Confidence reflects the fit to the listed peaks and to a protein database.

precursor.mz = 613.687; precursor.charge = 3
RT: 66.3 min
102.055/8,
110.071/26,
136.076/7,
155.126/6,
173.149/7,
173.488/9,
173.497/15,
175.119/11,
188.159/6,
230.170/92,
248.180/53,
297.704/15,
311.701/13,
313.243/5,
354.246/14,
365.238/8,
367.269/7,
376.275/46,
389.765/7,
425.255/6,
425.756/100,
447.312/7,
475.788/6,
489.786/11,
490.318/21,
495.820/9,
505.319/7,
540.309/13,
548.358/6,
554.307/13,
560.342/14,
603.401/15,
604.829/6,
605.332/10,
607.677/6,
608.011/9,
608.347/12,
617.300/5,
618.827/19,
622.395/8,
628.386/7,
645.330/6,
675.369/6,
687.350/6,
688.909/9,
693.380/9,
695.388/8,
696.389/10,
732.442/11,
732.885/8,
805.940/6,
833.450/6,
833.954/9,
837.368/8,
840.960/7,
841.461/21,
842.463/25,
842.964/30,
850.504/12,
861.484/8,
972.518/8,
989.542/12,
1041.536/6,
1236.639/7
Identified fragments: 376.275 [y1 +K(tmt)] | 603.401 [y3 +NL] | 732.442 [y4 +E] | 861.484 [y5 +E] | 489.786 [b5++] | 554.307 [b6++ +E] | 1236.639 [b7 +E] | 618.827 [b7++] | 604.829 [y7-H2O++] | 607.677 [parent-H2O+++] | 608.011 [parent-NH3+++] | 102.055 [imm(E)] | 110.071 [imm(H)] | 230.170 [intact tag] | 608.347 [parent-NH3+++ M+1]
Putative IDs:
* (tmt)-RLNK(succ)HEENLK(tmt) (very weak)
Observed mass: 1838.039 Da

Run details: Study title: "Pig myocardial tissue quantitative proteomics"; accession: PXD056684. The sample was taken from Sus scrofa domesticus. Experimental condition: strain: Large White; material: myocardial tissue. The proteins had been digested by trypsin. The spectra come from Orbitrap Fusion, and fragmentation was by HCD.